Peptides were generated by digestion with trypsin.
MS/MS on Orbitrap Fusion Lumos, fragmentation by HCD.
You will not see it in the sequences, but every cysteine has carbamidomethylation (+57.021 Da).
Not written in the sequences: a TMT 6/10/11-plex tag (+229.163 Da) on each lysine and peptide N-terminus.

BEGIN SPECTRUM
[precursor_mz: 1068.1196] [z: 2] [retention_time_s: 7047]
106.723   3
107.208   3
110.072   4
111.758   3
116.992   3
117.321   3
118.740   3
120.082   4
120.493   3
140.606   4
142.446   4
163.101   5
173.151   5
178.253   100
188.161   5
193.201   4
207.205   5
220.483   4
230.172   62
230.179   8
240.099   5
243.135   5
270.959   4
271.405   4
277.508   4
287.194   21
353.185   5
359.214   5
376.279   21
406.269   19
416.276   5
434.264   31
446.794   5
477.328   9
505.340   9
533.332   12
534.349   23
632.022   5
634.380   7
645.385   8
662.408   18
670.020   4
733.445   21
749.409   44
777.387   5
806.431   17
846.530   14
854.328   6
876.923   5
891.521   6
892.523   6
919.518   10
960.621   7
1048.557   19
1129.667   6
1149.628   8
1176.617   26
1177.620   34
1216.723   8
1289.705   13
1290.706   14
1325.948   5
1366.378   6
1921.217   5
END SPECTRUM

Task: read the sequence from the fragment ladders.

With m/z 1068.1196 and charge 2+, the precursor has a neutral mass of 2134.225 Da.

y series, C-terminal residue first, counted from water plus a proton (19.018):
y1 376.279: +357.261 = K(+229.16)
y2 477.328: +101.049 = T
y3 534.349: +57.021 = G
y4 662.408: +128.059 = Q
y5 733.445: +71.037 = A
y6 846.530: +113.085 = L/I
y? 1216.723: +370.193 = an unread stretch
Last y ion to whole peptide (MH+): 918.51 = an unread stretch

b ladder as read from the N-terminus, with a proton (1.007) as the base:
b1 287.194: +286.187 = G with the terminal +229.16
b2 434.264: +147.070 = F
b3 533.332: +99.068 = V
b4 634.380: +101.048 = T
b5 749.409: +115.029 = maybe D
b6 806.431: +57.022 = G
b7 919.518: +113.087 = L/I
b8 1048.557: +129.039 = E
b9 1176.617: +128.060 = Q
b10 1289.705: +113.088 = L/I

That gives GFVT<115.029>GLEQLLAQGTK; these steps do not settle the rest. Any L could be I.

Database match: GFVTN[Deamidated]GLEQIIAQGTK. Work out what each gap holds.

N[Deamidated] accounts for the 115.029 gap (calc. 115.027).
The peptide's calculated mass is 2134.204 Da.

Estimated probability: 99%
Labelled peaks: cleaved tag = 230.172 | b5 = 749.409 | b9 13C = 1177.620 | b2 = 434.264 | b9 = 1176.617 | y3 = 534.349 | y5 = 733.445 | y1 = 376.279 | b1 = 287.194 | a2 = 406.269 | b8 = 1048.557 | y4 = 662.408 | b6 = 806.431 | y6 = 846.530 | b10 13C = 1290.706 | b10 = 1289.705 | b3 = 533.332 | b7 = 919.518 | a3 = 505.340 | y2 = 477.328 | y4-NH3 = 645.385 | y9 = 1216.723 | b4 = 634.380 | a7 13C = 892.523 | a7 = 891.521 | internal LE = 243.135 | immonium F = 120.082